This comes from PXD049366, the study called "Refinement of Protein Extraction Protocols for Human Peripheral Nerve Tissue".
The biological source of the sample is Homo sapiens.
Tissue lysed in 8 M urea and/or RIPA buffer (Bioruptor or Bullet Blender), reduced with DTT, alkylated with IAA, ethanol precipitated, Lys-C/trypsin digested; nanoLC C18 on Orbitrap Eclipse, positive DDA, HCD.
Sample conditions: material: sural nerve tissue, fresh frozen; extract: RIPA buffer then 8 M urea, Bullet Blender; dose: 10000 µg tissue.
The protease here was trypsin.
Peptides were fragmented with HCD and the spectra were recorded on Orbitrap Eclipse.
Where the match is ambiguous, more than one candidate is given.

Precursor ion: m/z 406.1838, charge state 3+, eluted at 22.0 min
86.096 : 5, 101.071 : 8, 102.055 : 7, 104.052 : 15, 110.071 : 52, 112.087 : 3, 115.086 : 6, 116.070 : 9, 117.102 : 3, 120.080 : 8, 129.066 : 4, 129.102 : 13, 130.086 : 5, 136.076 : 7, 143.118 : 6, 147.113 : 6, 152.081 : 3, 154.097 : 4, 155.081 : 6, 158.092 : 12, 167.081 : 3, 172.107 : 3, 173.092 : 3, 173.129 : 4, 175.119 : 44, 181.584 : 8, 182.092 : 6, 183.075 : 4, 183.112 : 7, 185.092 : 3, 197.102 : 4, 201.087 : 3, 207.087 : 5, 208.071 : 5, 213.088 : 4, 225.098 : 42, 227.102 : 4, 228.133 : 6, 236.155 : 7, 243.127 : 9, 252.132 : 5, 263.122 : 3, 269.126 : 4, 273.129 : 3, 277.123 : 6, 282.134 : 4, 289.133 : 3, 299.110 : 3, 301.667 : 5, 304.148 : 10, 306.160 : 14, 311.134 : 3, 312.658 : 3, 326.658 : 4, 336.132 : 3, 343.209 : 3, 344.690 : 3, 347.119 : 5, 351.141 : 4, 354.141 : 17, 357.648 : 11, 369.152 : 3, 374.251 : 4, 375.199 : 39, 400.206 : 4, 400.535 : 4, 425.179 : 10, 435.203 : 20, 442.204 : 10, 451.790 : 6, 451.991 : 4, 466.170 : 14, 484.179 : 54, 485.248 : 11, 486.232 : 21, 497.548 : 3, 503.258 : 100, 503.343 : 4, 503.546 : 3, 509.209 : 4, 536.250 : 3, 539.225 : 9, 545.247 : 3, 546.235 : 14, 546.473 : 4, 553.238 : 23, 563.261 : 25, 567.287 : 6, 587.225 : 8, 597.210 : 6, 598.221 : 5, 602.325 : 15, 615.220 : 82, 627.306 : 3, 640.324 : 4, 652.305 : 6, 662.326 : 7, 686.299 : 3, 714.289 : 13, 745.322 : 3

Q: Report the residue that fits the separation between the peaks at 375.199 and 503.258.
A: The interval measures 128.059 and matches glutamine (Q), residue mass 128.059.

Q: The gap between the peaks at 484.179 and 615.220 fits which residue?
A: They sit 131.041 apart, and that matches methionine (M) (residue mass 131.040).

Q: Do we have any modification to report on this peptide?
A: Negative.

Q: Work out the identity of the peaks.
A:
mz,ion
101.071,imm. Q
102.055,imm. E
104.052,imm. M
110.071,imm. H
112.087,imm. R-NH3
158.092,y1-NH3+
173.092,internal-AE-CO
175.119,y1+
183.075,internal-AE-H2O
197.102,a2+
201.087,internal-AE
207.087,b2-H2O+
225.098,b2+
228.133,internal-VQ
243.127,y4-H2O++
252.132,y4++
299.110,b6-H2O++
301.667,y5++
347.119,internal-SGSD
351.141,b4-H2O+
357.648,b7++
369.152,b4+
375.199,y3+
466.170,b5-H2O+
484.179,b5+
485.248,y4-H2O+
486.232,y4-NH3+
503.258,y4+
587.225,a6+
597.210,b6-H2O+
602.325,y5+
615.220,b6+
714.289,b7+

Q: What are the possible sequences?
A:
#1 HSGSDMVQAER (0.99)